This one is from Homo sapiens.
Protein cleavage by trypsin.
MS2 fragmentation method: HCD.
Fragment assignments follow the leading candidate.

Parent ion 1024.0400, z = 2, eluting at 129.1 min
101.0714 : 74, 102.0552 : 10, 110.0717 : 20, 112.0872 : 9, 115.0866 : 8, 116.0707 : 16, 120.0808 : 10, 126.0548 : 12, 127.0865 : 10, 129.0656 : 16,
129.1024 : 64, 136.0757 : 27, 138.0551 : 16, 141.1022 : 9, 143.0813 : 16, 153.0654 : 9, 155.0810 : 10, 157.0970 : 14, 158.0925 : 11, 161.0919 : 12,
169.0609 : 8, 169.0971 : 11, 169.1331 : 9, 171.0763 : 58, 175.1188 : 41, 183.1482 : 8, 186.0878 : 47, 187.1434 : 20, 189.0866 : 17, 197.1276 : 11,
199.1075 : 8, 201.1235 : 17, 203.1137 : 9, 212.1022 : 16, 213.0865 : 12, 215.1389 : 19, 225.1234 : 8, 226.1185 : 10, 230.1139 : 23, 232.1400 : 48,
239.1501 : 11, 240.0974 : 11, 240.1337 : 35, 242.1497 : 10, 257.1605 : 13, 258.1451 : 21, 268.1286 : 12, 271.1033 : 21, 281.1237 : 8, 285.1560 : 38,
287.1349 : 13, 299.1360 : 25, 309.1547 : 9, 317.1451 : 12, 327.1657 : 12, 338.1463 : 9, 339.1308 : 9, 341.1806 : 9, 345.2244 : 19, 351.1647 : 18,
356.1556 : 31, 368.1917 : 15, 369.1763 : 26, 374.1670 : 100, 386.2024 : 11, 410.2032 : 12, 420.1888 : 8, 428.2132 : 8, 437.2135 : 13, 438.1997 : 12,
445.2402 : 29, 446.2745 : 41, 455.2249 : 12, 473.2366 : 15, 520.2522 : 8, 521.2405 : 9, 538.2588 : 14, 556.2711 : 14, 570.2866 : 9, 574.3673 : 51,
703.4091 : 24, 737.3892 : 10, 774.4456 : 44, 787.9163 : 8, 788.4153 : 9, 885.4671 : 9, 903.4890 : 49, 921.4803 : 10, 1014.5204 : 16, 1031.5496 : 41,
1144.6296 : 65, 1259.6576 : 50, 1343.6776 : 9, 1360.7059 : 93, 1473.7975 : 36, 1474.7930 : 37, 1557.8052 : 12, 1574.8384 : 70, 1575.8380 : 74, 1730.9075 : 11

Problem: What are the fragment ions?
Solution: 175.1188 (y1 +R), 232.1400 (y2 +G), 345.2244 (y3 +I), 446.2745 (y4 +T), 574.3673 (y5 +K), 703.4091 (y6 +E), 774.4456 (y7 +A), 903.4890 (y8 +E), 1031.5496 (y9 +Q), 1144.6296 (y10 +L), 1259.6576 (y11 +D), 1360.7059 (y12 +T), 1473.7975 (y13 +L), 1574.8384 (y14 +T), 787.9163 (y14^2), 189.0866 (b2 +ST), 317.1451 (b3 +Q), 374.1670 (b4 +G), 473.2366 (b5 +V), 788.4153 (b8 +TLT), 158.0925 (y1-NH3), 1014.5204 (y9-NH3), 1343.6776 (y12-NH3), 1557.8052 (y14-NH3), 921.4803 (y17-NH3^2), 171.0763 (b2-H2O), 299.1360 (b3-H2O), 356.1556 (b4-H2O), 455.2249 (b5-H2O), 556.2711 (b6-H2O), 161.0919 (a2), 445.2402 (a5), 129.1024 (int GV-CO), 157.0970 (int GV), 186.0878 (int QG), 187.1434 (int TL-CO), 197.1276 (int TL-H2O), 201.1235 (int VT), 212.1022 (int TQ-H2O), 215.1389 (int TL), 230.1139 (int TQ), 240.1337 (int EK-H2O), 242.1497 (int LQ), 258.1451 (int EK), 285.1560 (int QGV), 287.1349 (int TQG), 386.2024 (int TQGV), 101.0714 (immonium Q), 102.0552 (immonium E), 112.0872 (immonium R-NH3), 1474.7930 (y13 iso1), 1575.8380 (y14 iso1)

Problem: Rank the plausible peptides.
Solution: STQGVTLTDLQEAEKTIGR, 0.99

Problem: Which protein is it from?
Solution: Protein phosphatase 1 regulatory subunit 12A (PPP1R12A, O14974), residues 695 to 713.